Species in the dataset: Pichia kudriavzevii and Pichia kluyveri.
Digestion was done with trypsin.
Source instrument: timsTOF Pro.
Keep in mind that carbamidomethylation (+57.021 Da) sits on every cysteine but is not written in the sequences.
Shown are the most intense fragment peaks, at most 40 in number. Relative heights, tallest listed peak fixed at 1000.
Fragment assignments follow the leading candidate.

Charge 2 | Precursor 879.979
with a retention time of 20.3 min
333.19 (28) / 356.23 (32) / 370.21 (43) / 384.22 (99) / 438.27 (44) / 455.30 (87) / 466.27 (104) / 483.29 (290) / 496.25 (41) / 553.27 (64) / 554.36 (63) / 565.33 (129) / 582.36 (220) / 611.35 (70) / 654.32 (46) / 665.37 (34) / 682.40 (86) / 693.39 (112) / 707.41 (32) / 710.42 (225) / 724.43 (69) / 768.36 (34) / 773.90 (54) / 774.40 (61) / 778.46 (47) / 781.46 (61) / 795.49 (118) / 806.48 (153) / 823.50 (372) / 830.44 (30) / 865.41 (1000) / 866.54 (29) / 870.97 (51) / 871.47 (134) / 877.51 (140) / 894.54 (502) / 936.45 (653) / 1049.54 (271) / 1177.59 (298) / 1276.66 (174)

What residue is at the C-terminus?
Arginine, written R.

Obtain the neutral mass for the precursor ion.
Computed: 1757.943 Da. Method: (m/z − 1.00728) × 2.

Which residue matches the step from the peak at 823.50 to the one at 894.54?
The observed gap, 71.04, agrees with the residue mass of alanine (A), 71.04.

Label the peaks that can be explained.
333.19 y3+, 496.25 y4+, 553.27 y5+, 654.32 y6+, 768.36 y7+, 865.41 y8+, 936.45 y9+, 1049.54 y10+, 1177.59 y11+, 1276.66 y12+, 773.90 y15++, 830.44 y16++, 384.22 b4+, 483.29 b5+, 582.36 b6+, 710.42 b7+, 823.50 b8+, 894.54 b9+, 466.27 b5-NH3+, 565.33 b6-NH3+, 693.39 b7-NH3+, 806.48 b8-NH3+, 877.51 b9-NH3+, 356.23 a4+, 455.30 a5+, 554.36 a6+, 866.54 a9+, 870.97 p-H2O++, 871.47 p-NH3++, 370.21 int. GNVV, 774.40 y15++ iso1

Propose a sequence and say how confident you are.
VLGNVVQLAPNTGYASR 0.99

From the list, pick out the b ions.
b4, b5, b6, b7, b8 and b9.

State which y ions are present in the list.
y3, y4, y5, y6, y7, y8, y9, y10, y11, y12, y15 and y16.

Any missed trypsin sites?
It has none.